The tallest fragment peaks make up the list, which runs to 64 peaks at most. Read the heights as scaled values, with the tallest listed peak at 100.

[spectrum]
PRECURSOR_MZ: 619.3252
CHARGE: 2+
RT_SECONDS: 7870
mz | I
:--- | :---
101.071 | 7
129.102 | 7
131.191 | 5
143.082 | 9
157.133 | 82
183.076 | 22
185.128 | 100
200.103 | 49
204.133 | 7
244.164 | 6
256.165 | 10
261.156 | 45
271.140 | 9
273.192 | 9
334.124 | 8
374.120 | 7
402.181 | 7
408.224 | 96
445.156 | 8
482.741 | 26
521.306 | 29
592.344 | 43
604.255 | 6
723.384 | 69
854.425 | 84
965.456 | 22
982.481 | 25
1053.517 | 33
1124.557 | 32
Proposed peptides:
1. IAAQMMAIFGGK (99%)
PTMs: none
Share of listed intensity explained: 90%
Backbone bonds with an ion: 10 of 11
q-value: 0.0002
Protein: Quinone-reactive Ni/Fe-hydrogenase large chain (NAMH_0575, B9L8N3)
Protein positions: 205-216
Observed mass: 1236.636 Da
Order not fixed by the main ion series: G11-K12
Assigned peaks: 101.071 immonium Q, 129.102 y1-H2O, 143.082 int. AA, 157.133 a2, 185.128 b2, 200.103 int. AQ, 204.133 y2, 256.165 b3, 261.156 y3, 271.140 int. AAQ, 334.124 int. MMA, 402.181 int. AAQM, 408.224 y4, 521.306 y5, 592.344 y6, 723.384 y7, 854.425 y8, 965.456 y9-NH3, 982.481 y9, 1053.517 y10, 1124.557 y11

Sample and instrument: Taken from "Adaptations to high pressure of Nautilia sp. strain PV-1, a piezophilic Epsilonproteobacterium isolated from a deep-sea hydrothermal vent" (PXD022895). Sample source (organism): Nautilia sp. PV-1. Sample details: strain: PV-1; material: cells; genome: NZ_CP026530. The sample was digested using trypsin. Data were collected on Q Exactive HF.